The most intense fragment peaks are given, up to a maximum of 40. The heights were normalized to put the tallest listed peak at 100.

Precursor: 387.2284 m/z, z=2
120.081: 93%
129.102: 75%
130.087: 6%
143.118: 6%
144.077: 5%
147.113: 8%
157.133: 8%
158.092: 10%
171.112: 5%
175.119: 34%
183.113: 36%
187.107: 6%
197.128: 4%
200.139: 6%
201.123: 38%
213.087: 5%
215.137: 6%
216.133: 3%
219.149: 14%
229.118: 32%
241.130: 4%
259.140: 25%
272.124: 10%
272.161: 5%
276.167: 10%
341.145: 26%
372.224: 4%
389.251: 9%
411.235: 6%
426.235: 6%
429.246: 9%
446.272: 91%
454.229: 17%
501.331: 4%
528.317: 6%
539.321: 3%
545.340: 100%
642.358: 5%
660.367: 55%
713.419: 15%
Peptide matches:
- LDVGLTR (99%)
Modifications: none; Precursor mass error: -2.7 ppm; Protein match: 60S ribosomal protein (AA0117_g7267, A0A177DFZ5); Position in protein: 149-155; Cleavage: one end was not made by the enzyme; Order not shown by the fragments: none
Ion assignments: 143.118 is GL-CO internal, 158.092 is y(1)-NH3, 171.112 is GL internal, 175.119 is y(1), 197.128 is LT-H2O internal, 201.123 is a(2), 215.137 is LT internal, 229.118 is b(2), 259.140 is y(2)-NH3, 272.124 is DVG internal, 272.161 is GLT internal, 276.167 is y(2), 372.224 is y(3)-NH3, 389.251 is y(3), 429.246 is y(4)-NH3, 446.272 is y(4), 528.317 is y(5)-NH3, 545.340 is y(5), 642.358 is y(6)-H2O, 660.367 is y(6)

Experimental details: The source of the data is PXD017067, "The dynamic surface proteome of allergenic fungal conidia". Sample details: organism: Alternaria alternata; material: resting conidia. Proteolysis was carried out with trypsin. Spectrometer: Q Exactive.